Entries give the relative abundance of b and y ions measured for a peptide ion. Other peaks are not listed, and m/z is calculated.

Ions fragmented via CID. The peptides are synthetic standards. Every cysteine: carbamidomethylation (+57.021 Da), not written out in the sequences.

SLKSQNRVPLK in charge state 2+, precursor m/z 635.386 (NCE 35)
<peaks>
201.12 [1] <b2>
260.20 [2] <y2>
306.71 [1] <y5²⁺>
329.22 [1] <b3>
357.25 [62] <y3>
363.73 [1] <y6²⁺>
407.73 [2] <b7²⁺>
416.25 [6] <b4>
427.76 [4] <y7²⁺>
456.32 [16] <y4>
457.26 [10] <b8²⁺>
471.28 [19] <y8²⁺>
505.79 [8] <b9²⁺>
535.33 [80] <y9²⁺>
544.31 [9] <b5>
562.33 [47] <b10²⁺>
591.87 [3] <y10²⁺>
612.42 [21] <y5>
658.35 [1] <b6>
726.46 [16] <y6>
814.45 [27] <b7>
854.52 [12] <y7>
913.52 [100] <b8>
941.55 [54] <y8>
1069.65 [6] <y9>
1123.66 [15] <b10>
</peaks>

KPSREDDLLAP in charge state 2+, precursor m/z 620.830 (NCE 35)
<peaks>
187.11 [1] <y2>
226.15 [1] <b2>
300.19 [1] <y3>
313.19 [1] <b3>
357.18 [1] <b6²⁺>
413.28 [1] <y4>
414.70 [1] <b7²⁺>
469.29 [1] <b4>
471.24 [3] <b8²⁺>
508.26 [2] <y9²⁺>
527.78 [17] <b9²⁺>
528.30 [17] <y5>
563.30 [100] <b10²⁺>
598.33 [11] <b5>
643.33 [1] <y6>
713.36 [3] <b6>
772.37 [3] <y7>
828.38 [3] <b7>
928.47 [1] <y8>
941.47 [2] <b8>
1015.51 [1] <y9>
1054.55 [5] <b9>
1112.56 [2] <y10>
1125.59 [5] <b10>
</peaks>

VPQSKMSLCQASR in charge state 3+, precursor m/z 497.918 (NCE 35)
<peaks>
167.10 [1] <y3²⁺>
175.12 [5] <y1>
197.13 [11] <b2>
231.13 [1] <y4²⁺>
262.15 [7] <y2>
311.14 [10] <y5²⁺>
325.19 [4] <b3>
333.19 [12] <y3>
336.18 [1] <b6²⁺>
367.68 [5] <y6²⁺>
379.70 [4] <b7²⁺>
411.20 [5] <y7²⁺>
412.22 [5] <b4>
436.24 [12] <b8²⁺>
461.25 [31] <y4>
476.72 [26] <y8²⁺>
516.25 [6] <b9²⁺>
540.31 [2] <b5>
540.77 [10] <y9²⁺>
580.28 [1] <b10²⁺>
584.28 [50] <y10²⁺>
615.80 [10] <b11²⁺>
621.28 [22] <y5>
648.31 [100] <y11²⁺>
659.32 [7] <b12²⁺>
671.35 [2] <b6>
696.84 [88] <y12²⁺>
734.36 [4] <y6>
758.39 [3] <b7>
821.39 [5] <y7>
871.47 [2] <b8>
952.43 [1] <y8>
1031.50 [1] <b9>
1167.56 [1] <y10>
</peaks>

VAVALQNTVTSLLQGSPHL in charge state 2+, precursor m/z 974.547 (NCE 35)
<peaks>
341.22 [4] <b4>
366.21 [53] <y3>
453.25 [28] <y4>
454.30 [15] <b5>
510.27 [87] <y5>
526.79 [1] <y10²⁺>
576.32 [1] <y11²⁺>
582.36 [13] <b6>
638.33 [47] <y6>
683.87 [1] <y13²⁺>
696.40 [11] <b7>
747.90 [1] <y14²⁺>
751.41 [83] <y7>
797.45 [16] <b8>
804.44 [6] <y15²⁺>
864.49 [36] <y8>
889.49 [11] <y17²⁺>
896.52 [35] <b9>
909.00 [4] <b18²⁺>
925.01 [2] <y18²⁺>
951.53 [67] <y9>
997.57 [12] <b10>
1052.57 [100] <y10>
1084.60 [8] <b11>
1151.64 [37] <y11>
1197.68 [21] <b12>
1252.69 [26] <y12>
1310.77 [60] <b13>
1366.73 [41] <y13>
1438.83 [77] <b14>
1494.79 [24] <y14>
1495.85 [60] <b15>
1582.88 [54] <b16>
1607.88 [8] <y15>
1678.91 [3] <y16>
1679.93 [2] <b17>
</peaks>

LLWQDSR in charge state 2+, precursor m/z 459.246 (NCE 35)
<peaks>
175.12 [1] <y1>
227.18 [25] <b2>
253.12 [1] <y4²⁺>
262.15 [16] <y2>
346.16 [40] <y5²⁺>
377.18 [8] <y3>
402.70 [5] <y6²⁺>
413.25 [6] <b3>
505.24 [17] <y4>
541.31 [3] <b4>
656.34 [13] <b5>
691.32 [100] <y5>
743.37 [1] <b6>
804.40 [4] <y6>
</peaks>

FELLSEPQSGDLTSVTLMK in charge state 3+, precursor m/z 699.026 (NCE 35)
<peaks>
196.12 [1] <y3²⁺>
277.12 [84] <b2>
278.15 [21] <y2>
296.18 [4] <y5²⁺>
390.20 [67] <b3>
390.22 [67] <y7²⁺>
391.24 [33] <y3>
446.76 [4] <y8²⁺>
492.29 [17] <y4>
503.29 [86] <b4>
504.28 [26] <y9²⁺>
576.30 [9] <y11²⁺>
590.32 [39] <b5>
591.35 [38] <y5>
640.33 [13] <y12²⁺>
678.39 [100] <y6>
688.86 [59] <y13²⁺>
719.36 [68] <b6>
779.43 [54] <y7>
816.41 [21] <b7>
853.44 [75] <y16²⁺>
892.52 [32] <y8>
944.47 [15] <b8>
974.50 [15] <y18²⁺>
1007.54 [9] <y9>
1031.50 [6] <b9>
1064.57 [9] <y10>
1088.53 [7] <b10>
1151.60 [6] <y11>
1203.55 [10] <b11>
</peaks>

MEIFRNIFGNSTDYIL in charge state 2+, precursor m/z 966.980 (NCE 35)
<peaks>
374.17 [3] <b3>
408.25 [2] <y3>
521.24 [1] <b4>
523.28 [2] <y4>
526.27 [1] <b8²⁺>
624.32 [4] <y5>
655.32 [2] <b11²⁺>
677.34 [15] <b5>
705.85 [3] <b12²⁺>
706.86 [4] <y12²⁺>
711.36 [8] <y6>
763.36 [32] <b13²⁺>
780.40 [6] <y13²⁺>
791.39 [9] <b6>
825.40 [4] <y7>
836.94 [44] <y14²⁺>
882.42 [35] <y8>
904.47 [78] <b7>
1029.49 [42] <y9>
1051.54 [100] <b8>
1108.56 [16] <b9>
1142.57 [4] <y10>
1222.60 [45] <b10>
1256.62 [8] <y11>
1309.64 [14] <b11>
1410.68 [10] <b12>
1412.72 [6] <y12>
1525.71 [17] <b13>
1559.79 [4] <y13>
1672.87 [3] <y14>
1688.77 [12] <b14>
1801.86 [1] <b15>
1801.91 [1] <y15>
</peaks>